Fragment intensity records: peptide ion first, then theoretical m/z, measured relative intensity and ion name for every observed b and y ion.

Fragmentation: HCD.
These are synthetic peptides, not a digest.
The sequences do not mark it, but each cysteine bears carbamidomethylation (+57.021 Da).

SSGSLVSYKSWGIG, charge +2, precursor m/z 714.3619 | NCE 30
175.07	18	b2
189.12	15	y2
232.09	8	b3
319.12	28	b4
432.21	32	b5
519.26	7	y5
531.28	18	b6
618.31	5	b7
647.35	29	y6
810.41	26	y7
897.45	100	y8
996.50	57	b10
1109.60	7	y10
1239.60	25	b12
1253.65	7	y12

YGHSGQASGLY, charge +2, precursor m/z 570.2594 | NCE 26
182.08	73	y1
295.17	16	y2
351.15	1	b7 2+
352.19	3	y3
358.15	3	b3
394.67	2	b8 2+
423.18	22	b9 2+
439.22	4	y4
445.18	2	b4
479.72	14	b10 2+
502.20	2	b5
510.26	2	y5
630.26	10	b6
701.30	19	b7
788.33	18	b8
845.35	100	b9
958.44	77	b10
976.45	2	y10

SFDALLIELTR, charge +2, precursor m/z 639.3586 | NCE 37
175.12	34	y1
235.11	40	b2
276.17	10	y2
350.13	90	b3
389.25	26	y3
421.17	23	b4
518.29	33	y4
534.26	12	b5
631.38	74	y5
744.46	100	y6
857.55	58	y7
928.58	41	y8
1043.61	71	y9

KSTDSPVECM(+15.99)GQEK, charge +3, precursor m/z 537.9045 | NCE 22
147.11	14	y1
276.16	17	y2
304.64	4	y5 2+
308.65	71	b6 2+
358.18	22	b7 2+
384.65	33	y6 2+
404.21	3	y3
422.71	31	b8 2+
432.21	4	b4
449.18	59	y7 2+
461.24	33	y4
502.72	11	b9 2+
519.24	47	b5
547.24	17	y9 2+
576.24	15	b10 2+
608.27	31	y5
616.29	25	b6
668.78	14	b12 2+
715.36	77	b7
733.30	21	b13 2+
768.30	72	y6
844.40	38	b8
897.34	100	y7
996.41	4	y8
1004.44	4	b9

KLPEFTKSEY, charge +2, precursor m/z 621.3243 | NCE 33
182.08	12	y1
242.19	26	b2
398.16	2	y3
500.73	100	y8 2+
526.25	22	y4
557.28	8	y9 2+
627.30	22	y5
716.40	4	b6
774.37	37	y6
844.49	4	b7
903.41	18	y7
1000.46	88	y8
1113.55	8	y9

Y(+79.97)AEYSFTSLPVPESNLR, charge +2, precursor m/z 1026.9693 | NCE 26
175.12	2	y1
444.12	5	b3
489.28	5	y4
607.18	8	b4
618.32	1	y5
715.37	66	y6
841.28	2	b6
911.49	100	y8
942.33	5	b7
1024.58	16	y9
1029.36	2	b8
1111.61	19	y10
1142.44	6	b9
1212.66	15	y11
1338.57	2	b11
1359.73	5	y12
1446.76	5	y13

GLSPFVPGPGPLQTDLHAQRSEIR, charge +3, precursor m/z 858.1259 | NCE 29
171.11	1	b2
175.12	2	y1
258.14	2	b3
288.20	4	y2
502.27	3	b5
504.28	1	y4
555.31	3	y9 2+
601.33	6	b6
755.41	1	b8
832.45	2	y14 2+
860.96	1	y15 2+
909.48	5	b10
938.00	4	y17 2+
986.52	100	y18 2+
1036.06	3	y19 2+
1109.62	5	y9
1158.12	3	y21 2+

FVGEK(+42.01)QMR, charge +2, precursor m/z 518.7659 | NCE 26
175.12	3	y1
247.14	19	b2
304.17	2	b3
306.16	2	y2
395.70	9	y6 2+
434.22	4	y3
445.23	12	y7 2+
604.32	9	y4
733.37	4	y5
790.39	100	y6
889.46	4	y7

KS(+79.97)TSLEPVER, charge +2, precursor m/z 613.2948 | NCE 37
175.12	39	y1
296.10	4	b2
304.16	4	y2
500.28	100	y4
629.33	26	y5
742.41	24	y6
829.44	43	y7
930.49	86	y8
1097.49	3	y9

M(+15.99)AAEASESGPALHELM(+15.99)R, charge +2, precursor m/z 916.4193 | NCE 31
175.12	20	y1
219.08	100	b2
290.12	66	b3
322.15	9	y2
419.16	53	b4
435.24	22	y3
490.20	27	b5
491.76	3	y8 2+
520.27	5	y9 2+
563.79	8	y10 2+
564.28	33	y4
577.23	9	b6
628.31	2	y11 2+
671.82	12	y12 2+
701.34	55	y5
706.27	5	b7
707.34	25	y13 2+
771.86	12	y14 2+
793.30	5	b8
807.38	25	y15 2+
814.42	17	y6
842.90	6	y16 2+
885.46	6	y7
982.51	44	y8
1018.41	5	b11
1039.54	52	y9
1126.57	64	y10
1131.50	3	b12
1255.61	28	y11
1268.56	8	b13
1342.64	58	y12
1397.60	5	b14
1413.68	39	y13
1510.68	5	b15
1542.72	19	y14
1613.76	8	y15
1657.72	2	b16

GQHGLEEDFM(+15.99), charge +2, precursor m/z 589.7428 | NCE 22
166.05	100	y1
186.09	1	b2
313.12	45	y2
323.15	4	b3
380.17	2	b4
428.15	12	y3
433.69	4	b8 2+
493.25	11	b5
507.22	11	b9 2+
557.19	8	y4
622.29	20	b6
686.23	4	y5
751.34	25	b7
856.34	2	y7
866.36	43	b8
993.40	2	y8
1013.43	74	b9

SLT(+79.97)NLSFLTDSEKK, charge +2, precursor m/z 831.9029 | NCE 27
147.11	18	y1
201.12	21	b2
275.21	15	y2
491.28	23	y4
496.18	13	b4
606.31	16	y5
609.26	19	b5
641.34	13	y11 2+
696.30	8	b6
707.36	38	y6
731.84	8	y12 2+
820.44	38	y7
967.51	47	y8
1054.54	100	y9
1167.63	26	y10
1281.67	10	y11